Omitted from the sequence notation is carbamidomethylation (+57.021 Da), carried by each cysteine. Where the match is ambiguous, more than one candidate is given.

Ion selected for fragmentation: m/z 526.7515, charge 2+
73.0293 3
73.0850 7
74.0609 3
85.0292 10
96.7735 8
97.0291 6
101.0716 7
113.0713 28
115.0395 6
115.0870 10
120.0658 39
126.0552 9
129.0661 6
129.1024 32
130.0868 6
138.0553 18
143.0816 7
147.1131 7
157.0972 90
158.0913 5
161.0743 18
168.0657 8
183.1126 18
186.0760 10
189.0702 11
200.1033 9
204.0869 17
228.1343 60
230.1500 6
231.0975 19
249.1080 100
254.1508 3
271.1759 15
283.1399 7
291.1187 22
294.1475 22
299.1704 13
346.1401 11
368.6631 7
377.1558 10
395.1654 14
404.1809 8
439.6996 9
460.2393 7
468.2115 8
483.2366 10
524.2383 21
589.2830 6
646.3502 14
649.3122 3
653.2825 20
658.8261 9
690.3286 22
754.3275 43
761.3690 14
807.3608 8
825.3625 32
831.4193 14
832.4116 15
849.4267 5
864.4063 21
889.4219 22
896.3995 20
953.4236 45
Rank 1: VGAATETEM(ox)K
Chance of being right: 99%
Mods: oxidation on M9; Calculated monoisotopic mass: 1051.4856 Da; Error: +2.7 ppm
Fragment ions: 157.0972 b2 | 228.1343 b3 | 953.4236 y9 | 754.3275 y6 | 129.1024 a2 | 825.3625 y7 | 294.1475 y2 | 889.4219 y9-64 | 690.3286 y6-64 | 524.2383 y4 | 896.3995 y8 | 653.2825 y5 | 231.0975 internal TE | 271.1759 a4 | 761.3690 y7-64 | 299.1704 b4 | 115.0870 internal AA-28 | 200.1033 internal GAA | 439.6996 y8-18^2+ | 468.2115 y9-18^2+ | 807.3608 y7-18 | 404.1809 y7-18^2+ | 147.1131 y1 | 460.2393 y4-64 | 143.0816 internal AA | 368.6631 y6-18^2+ | 101.0716 internal GA-28 | 589.2830 y5-64 | 130.0868 y1-17 | 129.0661 internal GA | 230.1500 y2-64 | 74.0609 Imm-T

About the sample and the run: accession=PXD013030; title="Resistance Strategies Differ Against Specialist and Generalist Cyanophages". Digestion enzyme: trypsin. The instrument in this experiment was Q Exactive; ions were fragmented by HCD.